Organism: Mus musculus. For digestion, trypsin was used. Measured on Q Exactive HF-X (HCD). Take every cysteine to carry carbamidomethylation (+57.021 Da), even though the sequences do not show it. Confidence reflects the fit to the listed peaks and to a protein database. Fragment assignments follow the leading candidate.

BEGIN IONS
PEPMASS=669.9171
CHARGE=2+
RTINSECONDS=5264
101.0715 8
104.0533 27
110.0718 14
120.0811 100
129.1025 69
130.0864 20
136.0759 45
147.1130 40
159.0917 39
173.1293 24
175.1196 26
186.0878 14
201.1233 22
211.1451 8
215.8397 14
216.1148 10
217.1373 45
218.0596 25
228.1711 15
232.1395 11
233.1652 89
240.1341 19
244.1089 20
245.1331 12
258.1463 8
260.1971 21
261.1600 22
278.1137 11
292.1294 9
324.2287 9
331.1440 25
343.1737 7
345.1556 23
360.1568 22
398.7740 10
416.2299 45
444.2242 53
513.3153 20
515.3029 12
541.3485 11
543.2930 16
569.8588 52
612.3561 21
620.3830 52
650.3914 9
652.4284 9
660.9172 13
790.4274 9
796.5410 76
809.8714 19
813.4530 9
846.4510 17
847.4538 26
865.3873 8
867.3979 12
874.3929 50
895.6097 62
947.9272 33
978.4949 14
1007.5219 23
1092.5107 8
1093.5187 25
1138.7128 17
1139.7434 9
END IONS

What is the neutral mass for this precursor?
By the relation M = (m/z − 1.00728) × 2, M is 1337.820 Da.

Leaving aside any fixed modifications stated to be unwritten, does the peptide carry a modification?
Nope.

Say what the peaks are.
175.1196 -> y(1) +R; 232.1395 -> y(2) +G; 796.5410 -> y(7); 398.7740 -> y(7)^2; 895.6097 -> y(8) +V; 541.3485 -> y(9)^2 +W; 1138.7128 -> y(10) +G; 569.8588 -> y(10)^2; 620.3830 -> y(11)^2 +T; 201.1233 -> b(2) +VT; 258.1463 -> b(3) +G; 444.2242 -> b(4) +W; 543.2930 -> b(5) +V; 240.1341 -> b(3)-H2O; 173.1293 -> a(2); 416.2299 -> a(4); 660.9172 -> precursor-H2O^2; 324.2287 -> internal PII; 343.1737 -> internal GWV; 345.1556 -> internal TGW; 159.0917 -> W immonium

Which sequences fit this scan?
1. VTGWVKPIIIGR [very high, 99%]

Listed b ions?
b2, b3, b4 and b5.